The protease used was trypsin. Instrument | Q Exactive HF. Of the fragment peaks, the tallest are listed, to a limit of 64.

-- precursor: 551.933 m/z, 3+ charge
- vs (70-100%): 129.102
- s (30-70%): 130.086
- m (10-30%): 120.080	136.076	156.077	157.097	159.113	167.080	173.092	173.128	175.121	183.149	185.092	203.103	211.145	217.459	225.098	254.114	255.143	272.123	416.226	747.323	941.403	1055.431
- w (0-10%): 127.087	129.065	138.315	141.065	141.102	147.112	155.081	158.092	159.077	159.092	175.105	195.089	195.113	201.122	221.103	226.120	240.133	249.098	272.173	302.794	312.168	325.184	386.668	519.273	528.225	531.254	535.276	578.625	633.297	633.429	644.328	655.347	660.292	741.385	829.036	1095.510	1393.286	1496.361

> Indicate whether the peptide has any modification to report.
No, none to report.

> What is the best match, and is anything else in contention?
TTSVPLNGHSEDGSPR
Confidence in the match: 99%

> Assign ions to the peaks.
158.092 -> y1-NH3, 175.105 -> a2, 175.121 -> y1, 185.092 -> b2-H2O, 203.103 -> b2, 255.143 -> y2-NH3, 272.123 -> b3-H2O, 272.173 -> y2, 325.184 -> int PLN, 416.226 -> y4, 528.225 -> y10 2+, 531.254 -> y5, 633.297 -> y12 2+, 660.292 -> y6, 747.323 -> y7, 941.403 -> y9, 1055.431 -> y10

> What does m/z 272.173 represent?
Ion y2 is the peak at m/z 272.173: the last 2 residues (PR), charge 1+.

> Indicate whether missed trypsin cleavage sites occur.
No.

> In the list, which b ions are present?
b2.